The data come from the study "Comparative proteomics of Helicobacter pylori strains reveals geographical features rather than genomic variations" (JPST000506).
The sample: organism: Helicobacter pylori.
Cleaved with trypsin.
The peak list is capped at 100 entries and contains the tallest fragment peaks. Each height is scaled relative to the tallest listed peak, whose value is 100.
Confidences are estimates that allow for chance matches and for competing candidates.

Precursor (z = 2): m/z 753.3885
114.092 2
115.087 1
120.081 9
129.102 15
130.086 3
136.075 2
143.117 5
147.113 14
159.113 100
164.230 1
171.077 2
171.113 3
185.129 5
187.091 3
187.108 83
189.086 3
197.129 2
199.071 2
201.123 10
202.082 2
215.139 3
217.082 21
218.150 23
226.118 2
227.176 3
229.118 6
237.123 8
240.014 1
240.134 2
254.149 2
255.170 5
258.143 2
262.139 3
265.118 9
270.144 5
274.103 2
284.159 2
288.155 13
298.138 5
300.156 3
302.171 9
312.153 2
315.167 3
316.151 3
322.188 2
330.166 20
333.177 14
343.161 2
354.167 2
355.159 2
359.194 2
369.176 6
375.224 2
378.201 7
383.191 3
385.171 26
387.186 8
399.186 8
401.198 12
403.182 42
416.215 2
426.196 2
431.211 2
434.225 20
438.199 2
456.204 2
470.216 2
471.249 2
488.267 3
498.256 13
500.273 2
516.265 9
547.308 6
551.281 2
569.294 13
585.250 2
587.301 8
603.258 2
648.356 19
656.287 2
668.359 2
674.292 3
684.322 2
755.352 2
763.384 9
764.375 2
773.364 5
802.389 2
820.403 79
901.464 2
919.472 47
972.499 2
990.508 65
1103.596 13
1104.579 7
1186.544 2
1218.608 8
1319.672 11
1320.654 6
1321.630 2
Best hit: SVTDIAVGDTLTDAK (99%)
Modifications: none; Elemental formula: C63H108N16O26; Monoisotopic mass: 1504.7621 Da; Mass error: +0.3 ppm; Bonds covered: 13 of 14; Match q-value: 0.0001; Protein match: Elongation factor 4 (lepA, O25122); Position in protein: 270-284; Neutral mass: 1504.762 Da; Order taken from the database: S1-V2
Peak labels:
y1: 147.113
y2: 218.150
y3: 333.177
y4: 434.225
y5: 547.308
y6: 648.356
y7: 763.384
y8: 820.403
y9: 919.472
y10: 990.508
y11: 1103.596
y13: 1319.672
b2: 187.108
b3: 288.155
b4: 403.182
b5: 516.265
b6: 587.301
y1-H2O: 129.102
y1-NH3: 130.086
y2-NH3: 201.123
y3-H2O: 315.167
y3-NH3: 316.151
y4-H2O: 416.215
y8-H2O: 802.389
y9-H2O: 901.464
y10-H2O: 972.499
b3-H2O: 270.144
b4-H2O: 385.171
b5-H2O: 498.256
b6-H2O: 569.294
b7-H2O: 668.359
a2: 159.113
a5: 488.267
internal-AV-CO: 143.117
internal-AV: 171.113
internal-IA: 185.129
internal-TD-CO: 189.086
internal-TL-H2O: 197.129
internal-TD-H2O: 199.071
internal-TL: 215.139
internal-TD: 217.082
internal-DI: 229.118
internal-GDT: 274.103
internal-DIA: 300.156
internal-TDI-H2O: 312.153
internal-TDI: 330.166
internal-AVGD: 343.161
internal-GDTL: 387.186
internal-DTLT: 431.211